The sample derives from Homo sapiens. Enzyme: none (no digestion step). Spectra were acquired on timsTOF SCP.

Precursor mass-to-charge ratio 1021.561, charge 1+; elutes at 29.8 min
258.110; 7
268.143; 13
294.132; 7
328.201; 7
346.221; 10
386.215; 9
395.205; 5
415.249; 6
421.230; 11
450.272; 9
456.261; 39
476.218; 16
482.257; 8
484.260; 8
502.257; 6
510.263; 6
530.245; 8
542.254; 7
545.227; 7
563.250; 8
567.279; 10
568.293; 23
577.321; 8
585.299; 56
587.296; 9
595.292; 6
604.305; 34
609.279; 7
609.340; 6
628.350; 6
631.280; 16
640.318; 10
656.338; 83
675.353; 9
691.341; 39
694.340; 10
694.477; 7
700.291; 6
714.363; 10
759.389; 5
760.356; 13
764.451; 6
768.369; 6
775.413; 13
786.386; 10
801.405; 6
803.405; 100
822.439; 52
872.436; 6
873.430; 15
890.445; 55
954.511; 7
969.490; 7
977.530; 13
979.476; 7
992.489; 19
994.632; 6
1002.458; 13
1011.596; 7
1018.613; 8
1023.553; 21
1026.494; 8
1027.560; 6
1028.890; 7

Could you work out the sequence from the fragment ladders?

At charge 1+, a precursor m/z of 1021.561 gives a neutral mass of 1020.554 Da.

b ladder as read from the N-terminus, with a proton (1.007) as the base:
b ion 328.201: +327.194 = an unresolved gap
b ion 456.261: +128.060 = Q
b ion 585.299: +129.038 = E
b ion 656.338: +71.039 = A
b ion 803.405: +147.067 = F
b ion 890.445: +87.040 = S
Last b ion to whole peptide (MH+, less water): 113.11 = L/I

Putting the steps together: [327.194]QEAFSL. This is not a full sequence. L is written for L/I.

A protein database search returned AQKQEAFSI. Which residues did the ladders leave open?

327.194 = AQK (calculated 327.191)
Its calculated mass is 1020.524 Da, and the precursor gives 1020.554.

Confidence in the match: 90%
Peak labels: y6 (694.34), y7 (822.44), b3 (328.20), b4 (456.26), b5 (585.30), b6 (656.34), b7 (803.41), b8 (890.45), b5-H2O (567.28), b7-NH3 (786.39), b8-H2O (872.44), b8-NH3 (873.43), a6 (628.35), a7 (775.41), int QE (258.11), int QEAF (476.22)